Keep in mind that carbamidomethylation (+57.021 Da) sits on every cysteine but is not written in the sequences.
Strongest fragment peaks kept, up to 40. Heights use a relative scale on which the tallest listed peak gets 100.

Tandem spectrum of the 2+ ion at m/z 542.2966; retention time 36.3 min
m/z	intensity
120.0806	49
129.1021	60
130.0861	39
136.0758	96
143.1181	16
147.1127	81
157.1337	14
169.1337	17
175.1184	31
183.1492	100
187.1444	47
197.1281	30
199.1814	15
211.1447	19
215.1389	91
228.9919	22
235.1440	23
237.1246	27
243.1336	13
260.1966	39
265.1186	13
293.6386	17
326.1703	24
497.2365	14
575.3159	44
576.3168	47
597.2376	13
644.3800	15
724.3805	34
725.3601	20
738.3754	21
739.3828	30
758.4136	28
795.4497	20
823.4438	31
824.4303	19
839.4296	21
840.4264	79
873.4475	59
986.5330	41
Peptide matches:
- PLDNGPMVIK (0.99)
Elemental formula: C48H82N12O14S | Monoisotopic mass: 1082.5794 Da | Mass error: -0.7 ppm | Intensity explained: 35% | Cleavages seen: 7 of 9 | Neutral mass: 1082.579 Da | Residues whose order the peaks leave open: P6-V8
Ion assignments: 129.1021 y1-H2O+, 130.0861 y1-NH3+, 147.1127 y1+, 183.1492 a2+, 211.1447 b2+, 260.1966 y2+, 326.1703 b3+, 497.2365 b5+, 644.3800 y6+, 873.4475 y8+, 986.5330 y9+

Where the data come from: The protease here was trypsin. Fragment spectra were generated by HCD and measured on Orbitrap Exploris 480.